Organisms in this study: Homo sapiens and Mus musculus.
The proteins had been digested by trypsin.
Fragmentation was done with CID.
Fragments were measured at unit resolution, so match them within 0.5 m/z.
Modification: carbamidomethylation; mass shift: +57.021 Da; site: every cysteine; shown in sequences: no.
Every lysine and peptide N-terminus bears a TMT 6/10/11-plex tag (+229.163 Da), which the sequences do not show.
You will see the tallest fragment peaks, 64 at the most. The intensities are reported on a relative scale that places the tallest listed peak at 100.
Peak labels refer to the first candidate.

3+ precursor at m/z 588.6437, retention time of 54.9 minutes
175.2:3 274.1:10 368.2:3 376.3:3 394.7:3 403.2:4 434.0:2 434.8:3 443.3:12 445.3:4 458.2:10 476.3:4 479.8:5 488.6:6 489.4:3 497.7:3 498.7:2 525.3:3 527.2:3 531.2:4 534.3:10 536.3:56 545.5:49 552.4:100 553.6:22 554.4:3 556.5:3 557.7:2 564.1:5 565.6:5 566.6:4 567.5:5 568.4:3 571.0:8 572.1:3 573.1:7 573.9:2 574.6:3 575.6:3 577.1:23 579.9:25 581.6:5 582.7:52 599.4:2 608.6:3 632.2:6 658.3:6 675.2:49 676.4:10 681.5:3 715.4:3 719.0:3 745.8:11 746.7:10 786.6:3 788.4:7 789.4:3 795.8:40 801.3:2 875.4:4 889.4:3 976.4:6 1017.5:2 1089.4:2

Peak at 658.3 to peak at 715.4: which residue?
The gap comes to 57.1. The residue that fits is glycine (G), residue mass 57.0.

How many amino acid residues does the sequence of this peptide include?
Residue count: 14.

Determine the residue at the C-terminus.
R (arginine).

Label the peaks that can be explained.
175.2,y1
274.1,y2
403.2,y3
531.2,y4
675.2,y6
788.4,y7
394.7,y7++
889.4,y8
445.3,y8++
525.3,y9++
458.2,b2
658.3,b4
715.4,b5
875.4,b6
976.4,b7
545.5,b8++
745.8,b12++
795.8,b13++
536.3,b8-H2O++
579.9,b9-H2O++
582.7,precursor-H2O+++
676.4,y6 13C
789.4,y7 13C

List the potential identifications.
EVSLGCTLSGQEVR (prob. 0.99)

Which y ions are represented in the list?
y1, y2, y3, y4, y6, y7, y8 and y9.